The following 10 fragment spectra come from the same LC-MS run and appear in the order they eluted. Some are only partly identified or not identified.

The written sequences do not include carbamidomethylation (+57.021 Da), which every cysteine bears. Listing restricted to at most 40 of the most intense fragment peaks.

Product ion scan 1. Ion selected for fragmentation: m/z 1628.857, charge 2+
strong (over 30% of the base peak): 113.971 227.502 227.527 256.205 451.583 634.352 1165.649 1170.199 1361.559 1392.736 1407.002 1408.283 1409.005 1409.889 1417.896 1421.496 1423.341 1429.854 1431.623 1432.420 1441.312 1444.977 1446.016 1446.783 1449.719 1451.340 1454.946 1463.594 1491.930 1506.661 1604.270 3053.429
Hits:
1. TSPTFDIPNISYIEFTRTPLGRLSGVVM[+15.9949]K picked at isotope +1	55%
Fragment assignments: [(1449.72, "b13"), (1429.85, "y13")]

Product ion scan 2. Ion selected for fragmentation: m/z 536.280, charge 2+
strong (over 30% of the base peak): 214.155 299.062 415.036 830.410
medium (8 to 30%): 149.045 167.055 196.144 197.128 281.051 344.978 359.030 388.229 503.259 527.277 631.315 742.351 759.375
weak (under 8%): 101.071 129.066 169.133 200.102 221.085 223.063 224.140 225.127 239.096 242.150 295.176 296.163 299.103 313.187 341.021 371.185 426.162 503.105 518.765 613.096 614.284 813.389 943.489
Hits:
1. QIAQQDAQR[+14.0157]	75%
2. QIAQQD[+14.0157]AQR	10%
Fragment assignments (best match): [(830.41, "y7"), (214.16, "a2"), (631.32, "y5"), (759.38, "y6"), (527.28, "parent-18^2"), (388.23, "y3"), (503.26, "y4"), (742.35, "y6-17"), (371.19, "y6-18^2"), (101.07, "a1"), (813.39, "y7-17"), (200.10, "AQ internal"), (224.14, "b2-18"), (943.49, "y8"), (242.15, "b2"), (313.19, "b3"), (296.16, "b3-17"), (614.28, "y5-17"), (295.18, "b3-18")]

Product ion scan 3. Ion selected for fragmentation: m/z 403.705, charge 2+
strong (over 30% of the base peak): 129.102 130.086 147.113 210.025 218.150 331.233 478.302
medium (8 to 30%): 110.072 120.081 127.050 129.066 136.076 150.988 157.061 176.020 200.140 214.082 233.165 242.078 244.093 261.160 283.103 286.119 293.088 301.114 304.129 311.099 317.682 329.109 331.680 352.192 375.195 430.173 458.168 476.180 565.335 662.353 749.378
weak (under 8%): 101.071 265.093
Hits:
1. GDS[-18.0106]SFIAK	50%
2. GD[-18.0106]SSFIAK	35%
Fragment assignments (best match): [(129.10, "y1-18"), (218.15, "y2"), (147.11, "y1"), (130.09, "y1-17"), (478.30, "y4"), (331.23, "y3"), (311.10, "b4-18"), (120.08, "F immonium"), (301.11, "a4"), (157.06, "S[-18.0106]S internal"), (458.17, "b5-18"), (233.17, "FI-28 internal"), (200.14, "y2-18"), (375.20, "y7^2"), (242.08, "b3"), (129.07, "S[-18.0106]S-28 internal"), (565.34, "y5"), (304.13, "S[-18.0106]SF internal"), (214.08, "a3"), (317.68, "y6^2"), (476.18, "b5"), (749.38, "y7"), (261.16, "FI internal"), (329.11, "b4"), (286.12, "S[-18.0106]SF-18 internal")]

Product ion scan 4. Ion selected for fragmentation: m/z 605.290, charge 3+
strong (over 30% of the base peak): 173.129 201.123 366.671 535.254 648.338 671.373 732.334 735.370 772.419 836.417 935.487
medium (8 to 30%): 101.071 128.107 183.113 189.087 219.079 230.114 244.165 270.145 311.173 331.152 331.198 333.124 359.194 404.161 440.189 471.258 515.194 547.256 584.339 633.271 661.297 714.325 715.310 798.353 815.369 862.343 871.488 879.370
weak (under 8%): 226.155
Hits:
1. VTQMANAM[+31.9898]VTSLGM[+15.9949]SPK	55%
2. VTQM[+31.9898]ANAMVTSLGM[+15.9949]SPK	30%
Fragment assignments (best match): [(735.37, "y7"), (836.42, "y8"), (535.25, "y5"), (772.42, "y8-64"), (648.34, "y6"), (671.37, "y7-64"), (935.49, "y9"), (173.13, "a2"), (201.12, "b2"), (244.17, "y2"), (471.26, "y5-64"), (879.37, "b8"), (871.49, "y9-64"), (331.20, "y3"), (584.34, "y6-64"), (862.34, "b8-17"), (101.07, "Q immonium"), (189.09, "TS internal"), (359.19, "TSLG internal"), (311.17, "b3-18"), (183.11, "b2-18"), (230.11, "TQ internal"), (226.16, "y2-18")]

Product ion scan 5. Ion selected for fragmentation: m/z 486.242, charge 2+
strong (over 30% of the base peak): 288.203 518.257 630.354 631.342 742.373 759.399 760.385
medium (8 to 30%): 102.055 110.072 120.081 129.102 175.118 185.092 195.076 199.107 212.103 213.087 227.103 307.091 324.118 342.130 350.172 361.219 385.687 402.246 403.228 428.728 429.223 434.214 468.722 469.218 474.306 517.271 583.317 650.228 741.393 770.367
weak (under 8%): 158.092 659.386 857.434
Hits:
1. NPEIDN[+0.9840]LR	95%
Backbone bonds with an ion: 7 of 7
Fragment assignments: [(288.20, "y2"), (631.34, "y5"), (760.39, "y6"), (518.26, "y4"), (742.37, "y6-18"), (175.12, "y1"), (227.10, "PE internal"), (429.22, "y7^2"), (403.23, "y3"), (199.11, "PE-28 internal"), (195.08, "b2-17"), (324.12, "b3-17"), (212.10, "b2"), (102.06, "E immonium"), (158.09, "y1-17"), (857.43, "y7")]

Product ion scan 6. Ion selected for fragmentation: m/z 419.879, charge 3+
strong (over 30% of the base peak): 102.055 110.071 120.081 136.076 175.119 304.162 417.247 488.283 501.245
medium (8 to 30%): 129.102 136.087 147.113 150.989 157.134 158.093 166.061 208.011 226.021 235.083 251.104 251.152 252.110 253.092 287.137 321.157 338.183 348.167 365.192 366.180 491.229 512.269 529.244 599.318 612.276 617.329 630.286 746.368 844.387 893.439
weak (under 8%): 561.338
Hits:
1. LNHFEQ[+0.9840]AIER	99%
Backbone bonds with an ion: 7 of 9
Fragment assignments: [(175.12, "y1"), (417.25, "y3"), (110.07, "H immonium"), (488.28, "y4"), (304.16, "y2"), (120.08, "F immonium"), (102.06, "E immonium"), (252.11, "NH internal"), (893.44, "y7"), (365.19, "b3"), (617.33, "y5"), (321.16, "b5^2"), (287.14, "y2-17"), (512.27, "b4"), (348.17, "b3-17"), (746.37, "y6"), (158.09, "y1-17"), (599.32, "y5-18")]

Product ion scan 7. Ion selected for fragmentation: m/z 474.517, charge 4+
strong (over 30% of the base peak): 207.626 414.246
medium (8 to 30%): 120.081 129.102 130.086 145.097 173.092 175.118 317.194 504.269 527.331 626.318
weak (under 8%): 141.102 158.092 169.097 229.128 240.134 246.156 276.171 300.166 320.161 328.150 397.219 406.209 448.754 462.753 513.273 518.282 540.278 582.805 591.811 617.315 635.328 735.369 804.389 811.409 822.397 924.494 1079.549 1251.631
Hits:
1. TAFKPHE[+14.0157]LTE[+14.0157]SVLPAAR	80%
2. TAFK[+14.0157]PHE[+14.0157]LTESVLPAAR	5%
3. TAFK[+14.0157]PHELTE[+14.0157]SVLPAAR	5%
Fragment assignments (best match): [(414.25, "y4"), (207.63, "y4^2"), (626.32, "b11-18^2"), (145.10, "a2"), (173.09, "b2"), (317.19, "y3"), (120.08, "F immonium"), (175.12, "y1"), (527.33, "y5"), (397.22, "y4-17"), (635.33, "b11^2"), (582.81, "b10-18^2"), (169.10, "PA internal"), (591.81, "b10^2"), (246.16, "y2"), (229.13, "y2-17"), (141.10, "PA-28 internal"), (320.16, "b3"), (240.13, "PAA internal"), (1251.63, "b11-18"), (276.17, "FK internal"), (735.37, "PHE[+14.0157]LTE[+14.0157] internal"), (158.09, "y1-17"), (300.17, "y3-17")]

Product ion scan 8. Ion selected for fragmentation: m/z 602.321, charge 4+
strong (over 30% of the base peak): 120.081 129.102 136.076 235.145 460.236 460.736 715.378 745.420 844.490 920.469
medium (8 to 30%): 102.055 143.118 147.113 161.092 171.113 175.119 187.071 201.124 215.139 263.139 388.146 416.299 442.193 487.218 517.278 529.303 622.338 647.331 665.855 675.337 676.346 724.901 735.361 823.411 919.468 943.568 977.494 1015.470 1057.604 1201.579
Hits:
1. VYTKENLEVSGENVVE[+14.0157]ADLKR	60%
2. VYTKENLEVSGENVVEAD[+14.0157]LKR	30%
Fragment assignments (best match): [(844.49, "y7"), (745.42, "y6"), (136.08, "Y immonium"), (235.15, "a2"), (715.38, "y13^2"), (102.06, "E immonium"), (175.12, "y1"), (665.86, "y12^2"), (622.34, "y11^2"), (977.49, "b8"), (263.14, "b2"), (735.36, "b6"), (943.57, "y8"), (187.07, "GE internal"), (529.30, "y9^2"), (675.34, "b12^2"), (416.30, "y3"), (1057.60, "y9"), (388.15, "SGEN internal")]

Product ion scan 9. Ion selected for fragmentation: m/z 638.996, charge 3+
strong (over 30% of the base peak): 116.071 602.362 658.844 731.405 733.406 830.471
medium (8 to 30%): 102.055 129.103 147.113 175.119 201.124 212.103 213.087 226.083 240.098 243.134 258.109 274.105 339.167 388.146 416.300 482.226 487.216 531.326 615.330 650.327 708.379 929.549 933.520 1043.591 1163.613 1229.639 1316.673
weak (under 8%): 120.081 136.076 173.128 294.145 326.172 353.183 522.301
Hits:
1. E[+14.0157]NLEVSGENVVEADLKR	85%
Backbone bonds with an ion: 12 of 16
Fragment assignments: [(830.47, "y7"), (731.41, "y6"), (116.07, "a1"), (602.36, "y5"), (658.84, "y12^2"), (258.11, "b2"), (240.10, "b2-18"), (1043.59, "y9"), (175.12, "y1"), (929.55, "y8"), (708.38, "y13^2"), (1316.67, "y12"), (1229.64, "y11"), (243.13, "LE internal"), (482.23, "b4-18"), (416.30, "y3"), (531.33, "y4"), (615.33, "y11^2"), (388.15, "SGEN internal"), (102.06, "E immonium"), (650.33, "y12-17^2"), (274.11, "SGE internal"), (522.30, "y9^2"), (353.18, "b3-18")]

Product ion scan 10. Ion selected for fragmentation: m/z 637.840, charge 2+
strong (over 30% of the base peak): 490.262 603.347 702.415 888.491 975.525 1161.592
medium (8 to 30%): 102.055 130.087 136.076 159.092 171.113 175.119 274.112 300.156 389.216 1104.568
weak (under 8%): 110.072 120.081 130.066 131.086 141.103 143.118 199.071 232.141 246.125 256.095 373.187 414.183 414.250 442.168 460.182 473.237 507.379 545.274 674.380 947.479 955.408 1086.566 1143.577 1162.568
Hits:
1. IGESWVITE[+14.0157]GR[+14.0157]	90%
Backbone bonds with an ion: 8 of 10
Fragment assignments: [(702.42, "y6"), (603.35, "y5"), (1161.59, "y10"), (975.53, "y8"), (888.49, "y7"), (490.26, "y4"), (171.11, "b2"), (102.06, "E immonium"), (159.09, "W immonium"), (389.22, "y3"), (1104.57, "y9"), (300.16, "b3"), (373.19, "SWV internal"), (473.24, "y4-17"), (1143.58, "y10-18"), (460.18, "GESW internal"), (143.12, "a2")]

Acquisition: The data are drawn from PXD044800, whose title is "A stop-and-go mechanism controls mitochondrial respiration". The biological material was derived from Saccharomyces cerevisiae. The study asks how assembly of respiratory complex IV and ATP synthase (complex V) is coordinated in yeast mitochondria, identifying the protein Mra1 as a brake on complex IV assembly. Mitochondria from wild-type and knockout yeast were analysed by complexome profiling (blue-native gel slices) and by differential label-free proteomics of triplicate mitochondrial preparations. Sample details: material: mitochondria. Proteins were proteolysed with trypsin. MS used: Orbitrap Exploris 480.